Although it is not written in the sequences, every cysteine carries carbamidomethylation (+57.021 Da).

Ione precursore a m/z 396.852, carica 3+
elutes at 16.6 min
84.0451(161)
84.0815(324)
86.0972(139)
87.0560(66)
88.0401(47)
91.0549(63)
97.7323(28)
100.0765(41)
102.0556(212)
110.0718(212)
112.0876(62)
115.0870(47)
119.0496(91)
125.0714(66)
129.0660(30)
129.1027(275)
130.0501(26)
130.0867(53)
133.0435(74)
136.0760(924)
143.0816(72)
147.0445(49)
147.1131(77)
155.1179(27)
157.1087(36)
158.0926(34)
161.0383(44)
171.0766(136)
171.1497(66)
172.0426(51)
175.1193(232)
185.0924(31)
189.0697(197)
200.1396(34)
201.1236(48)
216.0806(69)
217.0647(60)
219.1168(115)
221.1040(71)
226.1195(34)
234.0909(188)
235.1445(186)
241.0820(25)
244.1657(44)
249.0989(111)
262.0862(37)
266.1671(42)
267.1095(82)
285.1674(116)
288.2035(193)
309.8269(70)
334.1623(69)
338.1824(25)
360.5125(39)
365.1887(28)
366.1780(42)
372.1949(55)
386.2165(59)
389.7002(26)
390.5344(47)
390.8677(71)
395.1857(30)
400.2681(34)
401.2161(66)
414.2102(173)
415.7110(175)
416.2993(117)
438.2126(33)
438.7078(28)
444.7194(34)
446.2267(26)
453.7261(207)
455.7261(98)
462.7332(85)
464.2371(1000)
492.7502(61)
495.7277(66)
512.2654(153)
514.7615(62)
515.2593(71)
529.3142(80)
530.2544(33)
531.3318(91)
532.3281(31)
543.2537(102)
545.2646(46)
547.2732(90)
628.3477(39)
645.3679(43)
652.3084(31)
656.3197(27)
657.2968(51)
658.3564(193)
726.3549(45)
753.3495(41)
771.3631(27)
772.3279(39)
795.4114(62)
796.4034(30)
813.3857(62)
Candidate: CTPSGERPER (99%)
Explained intensity: 28% | Cleavages seen: 6 of 9 | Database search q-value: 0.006 | Organism: Mus musculus | Residues whose order the peaks leave open: G5-R7, P8-E9
Fragment annotation:
175.1193 y1
401.2161 y3
372.1949 y6^2+
415.7110 y7^2+
464.2371 y8^2+
309.8269 y8^3+
514.7615 y9^2+
262.0862 b2
157.1087 y1-18
158.0926 y1-17
726.3549 y6-17
813.3857 y7-17
455.7261 y8-17^2+
133.0435 a1
234.0909 a2
84.0451 Imm-E-18
102.0556 Imm-E
112.0876 Imm-R-17
515.2593 y9^2+ iso1
Likely also present: YVEHEERPK [z=3] - y1 147.1131, y2 244.1657, y3 400.2681, y4 529.3142, y5 658.3564, y6 795.4114

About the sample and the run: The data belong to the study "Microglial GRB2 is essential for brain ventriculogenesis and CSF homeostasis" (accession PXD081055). Derived from Mus musculus. Conditions of this sample: material: whole brain; genotype: wild type (Grb2 fl/fl control). The peptides result from digestion with trypsin. Spectra were recorded on Q Exactive Plus using HCD fragmentation.